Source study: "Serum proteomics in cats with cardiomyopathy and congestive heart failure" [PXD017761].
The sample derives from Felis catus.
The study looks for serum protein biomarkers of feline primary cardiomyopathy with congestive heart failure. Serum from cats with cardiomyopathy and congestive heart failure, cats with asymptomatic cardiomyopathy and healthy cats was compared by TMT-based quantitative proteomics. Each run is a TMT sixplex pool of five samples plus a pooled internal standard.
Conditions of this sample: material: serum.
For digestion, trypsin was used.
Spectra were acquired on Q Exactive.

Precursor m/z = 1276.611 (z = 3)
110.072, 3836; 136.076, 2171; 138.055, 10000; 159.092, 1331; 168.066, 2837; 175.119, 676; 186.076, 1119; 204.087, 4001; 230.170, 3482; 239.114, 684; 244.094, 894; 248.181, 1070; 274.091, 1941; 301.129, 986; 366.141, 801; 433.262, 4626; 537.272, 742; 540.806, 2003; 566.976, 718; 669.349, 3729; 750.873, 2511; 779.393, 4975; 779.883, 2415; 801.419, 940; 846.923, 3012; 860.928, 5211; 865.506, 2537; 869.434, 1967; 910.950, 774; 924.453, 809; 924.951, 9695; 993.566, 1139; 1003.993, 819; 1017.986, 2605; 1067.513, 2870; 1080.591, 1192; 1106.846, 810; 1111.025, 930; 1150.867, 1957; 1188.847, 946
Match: (tmt)-YK(tmt)DQSPC(cam)YGYQWVSAENEEAYHTANLVF (fairly confident)
Formula: C168[13C]8H249N39[15N]2O53S
Intensity explained: 60%
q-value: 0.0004
From protein: Alpha-2-macroglobulin (A2M, A0ABI7YCN6)
Residues: 414-441
Observed mass: 3826.811 Da
Fragment ions: imm H (110.072) | imm Y (136.076) | imm W (159.092) | tag ion (230.170) | internal HT (239.114) | internal YH (301.129) | b3++ (433.262) | b5++ (540.806) | b7++ (669.349) | b8++ (750.873) | b9++ (779.393) | y7+ (801.419) | b10++ (860.928) | b3+ (865.506) | b11++ (924.951) | b4+ (993.566) | b12++ (1017.986) | b13++ (1067.513) | b5+ (1080.591) | b14++ (1111.025)